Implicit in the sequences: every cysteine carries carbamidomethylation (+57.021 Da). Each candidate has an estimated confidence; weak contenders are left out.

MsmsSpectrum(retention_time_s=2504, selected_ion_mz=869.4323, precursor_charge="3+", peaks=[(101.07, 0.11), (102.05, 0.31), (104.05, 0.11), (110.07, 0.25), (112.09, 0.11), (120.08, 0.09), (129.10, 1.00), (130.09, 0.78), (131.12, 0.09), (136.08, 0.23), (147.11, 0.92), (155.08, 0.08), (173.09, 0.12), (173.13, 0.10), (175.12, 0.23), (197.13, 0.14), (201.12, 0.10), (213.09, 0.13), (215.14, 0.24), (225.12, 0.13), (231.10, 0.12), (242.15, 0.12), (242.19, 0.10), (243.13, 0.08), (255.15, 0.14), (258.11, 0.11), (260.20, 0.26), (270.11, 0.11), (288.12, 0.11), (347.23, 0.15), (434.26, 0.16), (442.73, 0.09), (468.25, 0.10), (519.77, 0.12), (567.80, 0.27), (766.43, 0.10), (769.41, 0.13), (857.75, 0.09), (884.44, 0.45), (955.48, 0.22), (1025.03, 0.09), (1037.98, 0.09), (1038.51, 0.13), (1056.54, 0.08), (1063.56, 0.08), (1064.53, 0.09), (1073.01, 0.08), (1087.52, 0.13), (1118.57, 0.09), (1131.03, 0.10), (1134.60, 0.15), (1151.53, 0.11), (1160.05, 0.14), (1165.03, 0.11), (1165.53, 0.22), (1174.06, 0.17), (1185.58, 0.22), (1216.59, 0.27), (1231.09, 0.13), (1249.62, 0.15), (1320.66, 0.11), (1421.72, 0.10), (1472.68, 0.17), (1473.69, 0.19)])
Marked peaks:
147.11: y(1) +K
260.20: y(2) +L
347.23: y(3) +S
434.26: y(4) +S
1063.56: y(9)
1134.60: y(10) +A
567.80: y(10)^2+
1249.62: y(11) +D
1320.66: y(12) +A
1421.72: y(13) +T
242.15: b(2) +LQ
769.41: b(6)
884.44: b(7) +D
442.73: b(7)^2+
955.48: b(8) +A
1056.54: b(9) +T
1185.58: b(10) +E
1472.68: b(13) +TAD
1174.06: b(21)^2+
129.10: y(1)-H2O
130.09: y(1)-NH3
242.19: y(2)-H2O
225.12: b(2)-NH3
255.15: b(4)-H2O^2+
1038.51: b(9)-H2O
519.77: b(9)-H2O^2+
1165.03: b(21)-H2O^2+
1165.53: b(21)-NH3^2+
155.08: int AT-H2O
173.09: int AT
173.13: int SL-CO
201.12: int SL
213.09: int TE-H2O
215.14: int EL-CO
231.10: int TE
243.13: int EL
258.11: int ADA
270.11: int DAT-H2O
288.12: int DAT
101.07: immonium Q
102.05: immonium E
104.05: immonium M
112.09: immonium R-NH3
1473.69: b(13) isotope
Proposed peptide: LQRELEDATETADAMNREVSSLK [99%]
PTMs: none
Elemental formula: C106H180N32O42S
Monoisotopic mass: 2605.2654 Da
Error: +3.7 ppm
Matched intensity: 77%
Cleavages seen: 14 of 22
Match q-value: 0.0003
From protein: Myosin-9 (Myh9, Q8VDD5)
Protein positions: 1896-1918
Measured neutral mass: 2605.275 Da
Order not shown by the fragments: L1-Q2, R3-E6, M15-V19

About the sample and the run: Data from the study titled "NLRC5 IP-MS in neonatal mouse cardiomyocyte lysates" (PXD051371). Source species: Mus musculus. Protease: trypsin. Fragmentation was carried out by HCD, with Q Exactive HF as the instrument.